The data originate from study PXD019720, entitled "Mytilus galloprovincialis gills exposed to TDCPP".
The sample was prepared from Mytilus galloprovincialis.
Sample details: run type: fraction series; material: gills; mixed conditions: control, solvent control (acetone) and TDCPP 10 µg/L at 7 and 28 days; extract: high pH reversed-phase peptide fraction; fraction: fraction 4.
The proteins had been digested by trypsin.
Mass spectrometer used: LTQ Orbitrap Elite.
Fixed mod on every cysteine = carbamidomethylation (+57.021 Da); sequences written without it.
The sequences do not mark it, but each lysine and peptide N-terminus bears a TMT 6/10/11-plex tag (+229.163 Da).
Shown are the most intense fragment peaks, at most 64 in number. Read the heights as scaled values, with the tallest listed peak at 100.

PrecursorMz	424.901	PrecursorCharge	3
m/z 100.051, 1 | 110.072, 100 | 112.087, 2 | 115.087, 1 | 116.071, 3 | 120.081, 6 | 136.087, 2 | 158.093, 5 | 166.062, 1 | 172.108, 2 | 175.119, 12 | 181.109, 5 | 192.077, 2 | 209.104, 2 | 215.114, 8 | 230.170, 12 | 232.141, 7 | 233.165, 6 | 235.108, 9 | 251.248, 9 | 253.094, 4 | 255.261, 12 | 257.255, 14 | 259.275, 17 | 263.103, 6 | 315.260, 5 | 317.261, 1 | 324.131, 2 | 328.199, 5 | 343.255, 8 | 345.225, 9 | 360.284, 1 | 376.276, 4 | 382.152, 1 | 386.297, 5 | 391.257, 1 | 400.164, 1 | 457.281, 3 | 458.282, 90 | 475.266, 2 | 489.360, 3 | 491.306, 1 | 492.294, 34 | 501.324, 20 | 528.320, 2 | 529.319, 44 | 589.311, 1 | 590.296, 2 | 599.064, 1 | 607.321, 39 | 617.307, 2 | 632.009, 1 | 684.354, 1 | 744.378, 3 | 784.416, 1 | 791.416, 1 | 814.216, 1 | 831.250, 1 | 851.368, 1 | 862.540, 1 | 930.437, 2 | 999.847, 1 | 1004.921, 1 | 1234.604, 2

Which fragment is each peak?
y1 +R: 175.119
y2 +G: 232.141
y3 +I: 345.225
y4 +F: 492.294
y5 +D: 607.321
y6 +H: 744.378
y8 +DA: 930.437
b1 +L: 343.255
b2 +D: 458.282
b3 +A: 529.319
y1-NH3: 158.093
y2-NH3: 215.114
y3-NH3: 328.199
y4-NH3: 475.266
y5-H2O: 589.311
y5-NH3: 590.296
a1: 315.260
a3: 501.324
int(AH-CO): 181.109
int(AH): 209.104
int(DF-CO): 235.108
int(HD): 253.094
int(DF): 263.103
int(DAH): 324.131
int(HDF): 400.164
imm. H: 110.072
imm. R-NH3: 112.087
imm. F: 120.081
cleaved tag: 230.170

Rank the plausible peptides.
LDAHDFIGR [99%]

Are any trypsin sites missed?
There are none.